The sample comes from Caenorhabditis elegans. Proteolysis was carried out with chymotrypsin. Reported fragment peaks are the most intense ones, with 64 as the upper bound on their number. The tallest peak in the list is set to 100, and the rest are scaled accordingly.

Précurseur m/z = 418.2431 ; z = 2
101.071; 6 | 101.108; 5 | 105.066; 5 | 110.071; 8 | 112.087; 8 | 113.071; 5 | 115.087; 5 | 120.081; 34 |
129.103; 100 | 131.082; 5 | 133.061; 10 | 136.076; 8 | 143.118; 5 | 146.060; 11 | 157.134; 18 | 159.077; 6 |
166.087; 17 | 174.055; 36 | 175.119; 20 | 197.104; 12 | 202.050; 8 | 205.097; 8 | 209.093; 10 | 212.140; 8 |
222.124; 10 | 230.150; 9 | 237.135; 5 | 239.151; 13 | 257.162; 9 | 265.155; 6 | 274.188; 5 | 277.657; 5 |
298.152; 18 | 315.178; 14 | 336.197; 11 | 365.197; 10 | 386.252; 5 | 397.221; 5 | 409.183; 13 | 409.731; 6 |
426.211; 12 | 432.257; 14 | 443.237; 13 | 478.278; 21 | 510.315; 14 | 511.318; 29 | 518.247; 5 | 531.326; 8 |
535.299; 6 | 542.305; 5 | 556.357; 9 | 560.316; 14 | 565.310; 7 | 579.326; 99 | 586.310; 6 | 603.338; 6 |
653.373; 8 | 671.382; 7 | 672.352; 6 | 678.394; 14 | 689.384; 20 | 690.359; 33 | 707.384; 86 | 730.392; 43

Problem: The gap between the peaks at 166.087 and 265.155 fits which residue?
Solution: The distance between the peaks is 99.068, which fits the residue mass of valine (V), 99.068.

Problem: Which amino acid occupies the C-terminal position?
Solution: Phenylalanine, F.

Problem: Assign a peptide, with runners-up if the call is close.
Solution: KQTGRVF
Estimated probability: 0.99

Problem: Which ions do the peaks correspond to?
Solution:
101.07 → immonium Q
101.11 → a1
112.09 → immonium R-NH3
120.08 → immonium F
166.09 → y1
239.15 → b2-H2O
257.16 → b2
265.16 → y2
277.66 → b5-NH3++
315.18 → int TGR
397.22 → b4-H2O
409.73 → precursor-NH3++
443.24 → int QTGR
478.28 → y4
579.33 → y5
653.37 → b6-NH3
690.36 → y6-NH3
707.38 → y6

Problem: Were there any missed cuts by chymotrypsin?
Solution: It has none.